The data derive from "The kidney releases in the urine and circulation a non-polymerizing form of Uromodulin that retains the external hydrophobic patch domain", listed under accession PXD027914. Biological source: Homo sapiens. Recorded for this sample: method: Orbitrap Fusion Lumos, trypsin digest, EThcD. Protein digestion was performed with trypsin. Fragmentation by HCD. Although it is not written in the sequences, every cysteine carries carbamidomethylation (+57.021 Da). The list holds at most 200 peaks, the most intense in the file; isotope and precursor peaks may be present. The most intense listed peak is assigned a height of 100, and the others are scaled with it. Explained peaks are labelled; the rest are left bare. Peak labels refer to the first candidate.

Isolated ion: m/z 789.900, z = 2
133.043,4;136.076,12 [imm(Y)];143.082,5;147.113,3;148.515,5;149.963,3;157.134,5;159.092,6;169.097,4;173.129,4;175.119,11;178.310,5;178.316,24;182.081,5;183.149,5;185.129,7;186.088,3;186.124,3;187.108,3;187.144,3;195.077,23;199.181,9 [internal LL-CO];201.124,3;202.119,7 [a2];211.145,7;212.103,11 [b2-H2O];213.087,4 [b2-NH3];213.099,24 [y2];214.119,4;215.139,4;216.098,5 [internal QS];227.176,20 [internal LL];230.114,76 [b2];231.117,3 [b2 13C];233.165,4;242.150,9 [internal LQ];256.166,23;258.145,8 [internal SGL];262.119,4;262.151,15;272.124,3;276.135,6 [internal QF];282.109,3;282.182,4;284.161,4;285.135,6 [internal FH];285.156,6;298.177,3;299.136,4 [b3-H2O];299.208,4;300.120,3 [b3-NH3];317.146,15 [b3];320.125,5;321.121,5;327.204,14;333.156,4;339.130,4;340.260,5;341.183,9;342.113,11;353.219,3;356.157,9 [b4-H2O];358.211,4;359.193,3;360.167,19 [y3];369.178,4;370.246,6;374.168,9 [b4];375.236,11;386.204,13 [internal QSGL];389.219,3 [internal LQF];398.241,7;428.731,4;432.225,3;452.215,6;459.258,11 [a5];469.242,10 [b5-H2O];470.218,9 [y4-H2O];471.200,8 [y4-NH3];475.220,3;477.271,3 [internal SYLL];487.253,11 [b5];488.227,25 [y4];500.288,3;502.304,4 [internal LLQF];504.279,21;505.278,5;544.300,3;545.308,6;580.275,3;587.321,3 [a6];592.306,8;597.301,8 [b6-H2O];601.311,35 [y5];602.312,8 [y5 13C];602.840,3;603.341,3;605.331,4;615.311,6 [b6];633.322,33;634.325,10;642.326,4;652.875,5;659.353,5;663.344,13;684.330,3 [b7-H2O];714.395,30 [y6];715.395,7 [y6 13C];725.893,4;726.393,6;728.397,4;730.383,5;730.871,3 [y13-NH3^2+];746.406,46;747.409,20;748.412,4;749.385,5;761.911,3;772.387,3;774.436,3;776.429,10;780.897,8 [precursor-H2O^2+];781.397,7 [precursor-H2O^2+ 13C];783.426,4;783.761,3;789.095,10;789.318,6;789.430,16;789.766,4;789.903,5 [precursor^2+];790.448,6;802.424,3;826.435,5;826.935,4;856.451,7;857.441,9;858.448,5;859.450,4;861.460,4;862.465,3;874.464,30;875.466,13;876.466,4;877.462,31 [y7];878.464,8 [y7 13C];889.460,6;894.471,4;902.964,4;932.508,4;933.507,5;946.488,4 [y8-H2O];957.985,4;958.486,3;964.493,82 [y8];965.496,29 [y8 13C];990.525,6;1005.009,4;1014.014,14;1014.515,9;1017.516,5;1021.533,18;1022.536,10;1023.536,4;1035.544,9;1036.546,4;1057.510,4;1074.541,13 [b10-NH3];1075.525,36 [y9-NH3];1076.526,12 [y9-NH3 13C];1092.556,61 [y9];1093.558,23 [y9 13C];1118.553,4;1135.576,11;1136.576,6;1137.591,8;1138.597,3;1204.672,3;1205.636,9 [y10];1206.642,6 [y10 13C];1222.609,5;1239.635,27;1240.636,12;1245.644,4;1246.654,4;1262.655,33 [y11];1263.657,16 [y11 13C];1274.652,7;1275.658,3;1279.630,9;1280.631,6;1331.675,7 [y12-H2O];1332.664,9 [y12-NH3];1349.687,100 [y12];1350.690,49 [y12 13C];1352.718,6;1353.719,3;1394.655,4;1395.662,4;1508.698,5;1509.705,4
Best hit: TQSGLQSYLLQFHG [0.99]
PTMs: none
Chemical formula: C71H107N19O22
Theoretical neutral mass: 1577.7838 Da
Explained intensity: 51%
Cleavages seen: 11 of 13